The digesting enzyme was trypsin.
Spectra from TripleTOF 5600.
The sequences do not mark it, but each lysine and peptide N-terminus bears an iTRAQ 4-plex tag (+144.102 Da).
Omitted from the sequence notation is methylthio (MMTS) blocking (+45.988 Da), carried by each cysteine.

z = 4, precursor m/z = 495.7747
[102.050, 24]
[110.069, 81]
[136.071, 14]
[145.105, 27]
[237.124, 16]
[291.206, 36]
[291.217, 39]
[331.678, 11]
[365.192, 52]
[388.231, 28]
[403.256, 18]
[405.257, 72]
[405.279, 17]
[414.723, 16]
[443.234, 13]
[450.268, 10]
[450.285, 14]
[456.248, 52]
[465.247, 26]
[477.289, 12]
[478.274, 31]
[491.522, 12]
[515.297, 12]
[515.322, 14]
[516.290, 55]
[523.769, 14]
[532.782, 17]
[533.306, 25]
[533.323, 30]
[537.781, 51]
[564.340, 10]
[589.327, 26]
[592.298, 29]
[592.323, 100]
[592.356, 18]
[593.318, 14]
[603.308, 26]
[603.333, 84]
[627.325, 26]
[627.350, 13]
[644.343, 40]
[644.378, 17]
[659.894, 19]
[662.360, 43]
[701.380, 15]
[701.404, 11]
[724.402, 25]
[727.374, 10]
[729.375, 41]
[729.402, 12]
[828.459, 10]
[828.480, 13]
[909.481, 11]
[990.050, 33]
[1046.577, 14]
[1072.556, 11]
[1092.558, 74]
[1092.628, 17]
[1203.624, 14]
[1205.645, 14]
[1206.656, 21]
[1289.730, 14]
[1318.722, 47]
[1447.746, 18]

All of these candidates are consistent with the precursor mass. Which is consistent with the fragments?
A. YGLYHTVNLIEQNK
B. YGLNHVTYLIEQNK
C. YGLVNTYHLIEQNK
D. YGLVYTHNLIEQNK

Best fit: B
b and y ions matched: 14 for A, 19 for B, 14 for C and 14 for D.

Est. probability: 99%
Peak identities:
  592.323 b4
  603.333 b9^2
  110.069 imm(H)
  1092.558 b8
  405.257 y2
  516.290 y3-NH3
  365.192 b2
  456.248 b7-H2O^2
  537.781 b8-H2O^2
  1318.722 b10
  662.360 y4
  729.375 b5
  644.343 y4-H2O
  291.217 y1
  478.274 b3
  533.323 y3
  388.231 y5^2
  465.247 b7^2
  724.402 b11^2
  1447.746 b11
  414.723 b6^2
  701.380 a5
  1205.645 b9
  450.285 a3
  491.522 p-NH3^4
  331.678 y4^2
  828.459 b6